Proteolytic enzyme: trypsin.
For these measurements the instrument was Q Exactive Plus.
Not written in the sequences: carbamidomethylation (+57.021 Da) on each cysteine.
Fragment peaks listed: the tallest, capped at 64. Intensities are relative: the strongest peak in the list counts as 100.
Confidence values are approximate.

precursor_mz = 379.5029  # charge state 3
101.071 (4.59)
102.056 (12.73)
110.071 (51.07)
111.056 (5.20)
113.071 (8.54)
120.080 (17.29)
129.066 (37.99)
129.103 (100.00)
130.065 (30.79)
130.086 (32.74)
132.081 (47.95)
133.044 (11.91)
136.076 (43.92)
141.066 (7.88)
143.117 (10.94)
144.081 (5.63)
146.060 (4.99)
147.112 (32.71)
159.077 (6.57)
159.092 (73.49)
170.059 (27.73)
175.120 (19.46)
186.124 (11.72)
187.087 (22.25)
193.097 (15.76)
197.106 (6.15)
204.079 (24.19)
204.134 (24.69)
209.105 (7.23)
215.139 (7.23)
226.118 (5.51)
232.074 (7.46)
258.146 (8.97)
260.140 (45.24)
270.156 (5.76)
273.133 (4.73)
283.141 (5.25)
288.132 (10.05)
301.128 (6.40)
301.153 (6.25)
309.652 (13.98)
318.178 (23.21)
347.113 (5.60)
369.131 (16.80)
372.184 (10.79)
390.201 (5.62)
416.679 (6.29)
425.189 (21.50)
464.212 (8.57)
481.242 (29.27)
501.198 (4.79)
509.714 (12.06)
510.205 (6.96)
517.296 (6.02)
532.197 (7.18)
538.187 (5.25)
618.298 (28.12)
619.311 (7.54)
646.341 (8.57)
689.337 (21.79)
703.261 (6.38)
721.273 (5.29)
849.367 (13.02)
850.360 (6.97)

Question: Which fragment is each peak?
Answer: 129.103 is y1-H2O, 159.092 is immonium W, 110.071 is immonium H, 260.140 is a2, 136.076 is immonium Y, 130.086 is y1-NH3, 147.112 is y1, 481.242 is y4, 618.298 is y5, 204.134 is y2, 204.079 is int CA-CO, 318.178 is y3, 689.337 is y6, 425.189 is y7++, 369.131 is int CAH, 309.652 is y5++, 849.367 is y7, 509.714 is y8-NH3++, 133.044 is immonium C(cam), 186.124 is y2-H2O, 288.132 is b2, 464.212 is y4-NH3, 232.074 is int CA, 209.105 is int AH, 532.197 is int CAHY, 301.128 is int HY, 416.679 is y7-NH3++, 301.153 is y3-NH3, 501.198 is b4-H2O, 273.133 is int HY-CO

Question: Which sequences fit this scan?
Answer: TWCAHYNGK
ID confidence: very strong
Also possible: none in contention